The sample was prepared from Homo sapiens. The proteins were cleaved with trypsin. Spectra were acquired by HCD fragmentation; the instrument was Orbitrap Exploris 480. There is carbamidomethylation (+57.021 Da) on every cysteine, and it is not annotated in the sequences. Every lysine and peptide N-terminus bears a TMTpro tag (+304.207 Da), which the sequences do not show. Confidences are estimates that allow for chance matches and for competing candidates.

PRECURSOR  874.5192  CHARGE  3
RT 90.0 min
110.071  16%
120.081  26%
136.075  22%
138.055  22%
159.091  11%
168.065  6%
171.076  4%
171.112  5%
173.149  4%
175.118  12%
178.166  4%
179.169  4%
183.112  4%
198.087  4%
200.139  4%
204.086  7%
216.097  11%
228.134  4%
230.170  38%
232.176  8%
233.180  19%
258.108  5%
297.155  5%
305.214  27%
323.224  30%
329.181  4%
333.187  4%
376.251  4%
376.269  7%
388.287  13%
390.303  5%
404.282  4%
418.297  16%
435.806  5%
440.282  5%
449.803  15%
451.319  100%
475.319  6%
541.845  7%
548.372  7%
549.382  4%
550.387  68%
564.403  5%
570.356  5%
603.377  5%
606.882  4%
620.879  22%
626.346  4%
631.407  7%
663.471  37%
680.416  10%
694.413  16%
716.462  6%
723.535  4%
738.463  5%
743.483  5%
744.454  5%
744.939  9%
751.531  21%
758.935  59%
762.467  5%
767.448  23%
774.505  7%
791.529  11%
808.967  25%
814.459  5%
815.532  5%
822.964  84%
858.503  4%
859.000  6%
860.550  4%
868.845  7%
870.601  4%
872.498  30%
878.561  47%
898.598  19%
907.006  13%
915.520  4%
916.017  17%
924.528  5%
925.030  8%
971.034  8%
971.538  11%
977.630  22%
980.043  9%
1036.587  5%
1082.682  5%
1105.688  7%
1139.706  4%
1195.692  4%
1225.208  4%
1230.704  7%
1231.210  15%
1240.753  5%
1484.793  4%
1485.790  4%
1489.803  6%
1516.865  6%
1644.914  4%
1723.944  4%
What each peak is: no assignments
Possible sequences: unidentified
Observed mass: 2620.536 Da